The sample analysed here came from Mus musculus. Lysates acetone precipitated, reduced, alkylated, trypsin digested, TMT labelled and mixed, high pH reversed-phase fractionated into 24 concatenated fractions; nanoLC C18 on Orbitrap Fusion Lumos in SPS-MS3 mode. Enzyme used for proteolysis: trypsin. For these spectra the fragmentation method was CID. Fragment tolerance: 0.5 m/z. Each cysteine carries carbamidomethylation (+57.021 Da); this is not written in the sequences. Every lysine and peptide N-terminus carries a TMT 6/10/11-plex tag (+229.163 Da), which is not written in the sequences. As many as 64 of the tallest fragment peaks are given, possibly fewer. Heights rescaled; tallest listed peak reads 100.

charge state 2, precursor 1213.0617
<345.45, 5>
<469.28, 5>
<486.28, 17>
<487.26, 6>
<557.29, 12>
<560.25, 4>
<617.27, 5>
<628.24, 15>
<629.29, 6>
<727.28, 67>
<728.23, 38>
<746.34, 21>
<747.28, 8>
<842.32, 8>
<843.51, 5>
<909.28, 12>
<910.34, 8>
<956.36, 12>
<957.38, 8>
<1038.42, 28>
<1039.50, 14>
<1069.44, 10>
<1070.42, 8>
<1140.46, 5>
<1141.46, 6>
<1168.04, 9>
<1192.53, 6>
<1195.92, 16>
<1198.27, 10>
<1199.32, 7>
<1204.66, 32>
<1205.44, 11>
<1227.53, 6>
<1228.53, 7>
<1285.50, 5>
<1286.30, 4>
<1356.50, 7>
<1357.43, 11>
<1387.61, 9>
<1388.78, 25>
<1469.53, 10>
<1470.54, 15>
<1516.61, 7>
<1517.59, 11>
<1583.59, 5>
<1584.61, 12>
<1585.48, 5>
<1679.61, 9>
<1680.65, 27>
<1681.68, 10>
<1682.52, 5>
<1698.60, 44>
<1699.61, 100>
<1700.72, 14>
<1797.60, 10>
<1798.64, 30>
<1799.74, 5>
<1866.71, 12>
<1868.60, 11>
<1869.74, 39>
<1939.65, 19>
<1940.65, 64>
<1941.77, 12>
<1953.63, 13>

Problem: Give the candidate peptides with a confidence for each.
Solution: DQSGEYECSALNDVAAPDVR [secure, 99%]

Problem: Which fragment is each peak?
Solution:
486.28: y_4
557.29: y_5
628.24: y_6
727.28: y_7
842.32: y_8
956.36: y_9
1069.44: y_10
1140.46: y_11
1227.53: y_12
1387.61: y_13
1516.61: y_14
1679.61: y_15
560.25: b_3
617.27: b_4
746.34: b_5
909.28: b_6
1038.42: b_7
1198.27: b_8
1285.50: b_9
1356.50: b_10
1469.53: b_11
1583.59: b_12
1698.60: b_13
1797.60: b_14
1868.60: b_15
1939.65: b_16
469.28: y_4-17
1680.65: b_13-18
487.26: y_4 13C
629.29: y_6 13C
728.23: y_7 13C
747.28: b_5 13C
843.51: y_8 13C
910.34: b_6 13C
957.38: y_9 13C
1039.50: b_7 13C
1070.42: y_10 13C
1199.32: b_8 13C
1681.68: b_13-18 13C

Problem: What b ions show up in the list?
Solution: b3, b4, b5, b6, b7, b8, b9, b10, b11, b12, b13, b14, b15 and b16.

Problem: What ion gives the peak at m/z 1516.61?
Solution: m/z 1516.61 is due to y_14, that is, the last 14 residues (ECSALNDVAAPDVR), charge 1+.